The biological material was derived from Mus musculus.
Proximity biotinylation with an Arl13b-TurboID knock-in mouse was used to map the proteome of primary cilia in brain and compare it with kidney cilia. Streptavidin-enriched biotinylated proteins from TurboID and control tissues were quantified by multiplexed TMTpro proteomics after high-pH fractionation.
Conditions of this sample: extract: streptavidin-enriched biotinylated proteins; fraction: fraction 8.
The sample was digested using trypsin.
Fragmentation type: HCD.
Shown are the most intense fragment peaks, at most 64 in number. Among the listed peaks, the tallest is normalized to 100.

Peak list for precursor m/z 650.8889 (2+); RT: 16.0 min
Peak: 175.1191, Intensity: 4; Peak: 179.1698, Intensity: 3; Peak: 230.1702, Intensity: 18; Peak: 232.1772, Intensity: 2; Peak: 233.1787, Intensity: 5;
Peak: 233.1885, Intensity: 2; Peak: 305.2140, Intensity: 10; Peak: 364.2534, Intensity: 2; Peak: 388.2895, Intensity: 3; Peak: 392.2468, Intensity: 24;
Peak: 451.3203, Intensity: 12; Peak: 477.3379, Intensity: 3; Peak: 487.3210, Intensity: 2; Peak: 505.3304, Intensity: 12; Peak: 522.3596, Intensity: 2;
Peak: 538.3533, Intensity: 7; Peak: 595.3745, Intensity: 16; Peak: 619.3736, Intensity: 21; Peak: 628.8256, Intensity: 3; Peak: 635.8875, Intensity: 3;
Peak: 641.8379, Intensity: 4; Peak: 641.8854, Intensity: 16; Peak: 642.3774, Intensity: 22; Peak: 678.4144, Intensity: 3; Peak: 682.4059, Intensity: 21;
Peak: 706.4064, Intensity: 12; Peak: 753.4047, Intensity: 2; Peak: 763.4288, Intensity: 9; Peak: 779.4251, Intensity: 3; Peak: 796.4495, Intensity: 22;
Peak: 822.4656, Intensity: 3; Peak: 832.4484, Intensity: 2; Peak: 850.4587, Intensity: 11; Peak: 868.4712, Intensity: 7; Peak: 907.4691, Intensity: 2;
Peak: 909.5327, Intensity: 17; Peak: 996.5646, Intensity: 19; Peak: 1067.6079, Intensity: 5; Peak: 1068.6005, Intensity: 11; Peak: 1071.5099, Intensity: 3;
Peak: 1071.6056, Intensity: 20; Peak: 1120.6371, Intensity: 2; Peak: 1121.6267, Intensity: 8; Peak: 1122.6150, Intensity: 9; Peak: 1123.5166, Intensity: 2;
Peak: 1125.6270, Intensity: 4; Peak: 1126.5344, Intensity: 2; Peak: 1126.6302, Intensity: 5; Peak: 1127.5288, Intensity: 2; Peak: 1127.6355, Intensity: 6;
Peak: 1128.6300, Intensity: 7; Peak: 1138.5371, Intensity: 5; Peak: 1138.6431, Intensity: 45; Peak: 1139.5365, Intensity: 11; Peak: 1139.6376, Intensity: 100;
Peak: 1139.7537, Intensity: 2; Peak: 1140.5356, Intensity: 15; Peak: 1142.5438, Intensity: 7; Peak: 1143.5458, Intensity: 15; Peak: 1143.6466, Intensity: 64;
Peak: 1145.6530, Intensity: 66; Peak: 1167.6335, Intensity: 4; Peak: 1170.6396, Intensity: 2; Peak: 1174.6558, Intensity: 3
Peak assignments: 451.32 y1 +K[+304.2071]; 538.35 y2 +S; 595.37 y3 +G; 682.41 y4 +S; 796.45 y5 +N; 909.53 y6 +L; 392.25 b1 +[+304.2071]-S; 505.33 b2 +L; 619.37 b3 +N; 706.41 b4 +S; 763.43 b5 +G; 850.46 b6 +S; 779.43 y5-NH3; 487.32 b2-H2O; 832.45 b6-H2O; 364.25 a1; 477.34 a2; 678.41 a4; 822.47 a6; 641.89 precursor-H2O^2; 642.38 precursor-NH3^2; 305.21 tag ion
Possible sequences:
  [+304.2071]-SLNSGSK[+304.2071] (99%)
Monoisotopic mass: 1299.7644 Da
Matched intensity: 33%
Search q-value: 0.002
Protein: Receptor-type tyrosine-protein phosphatase zeta (Ptprz1, B9EKR1)
Residues: 537-543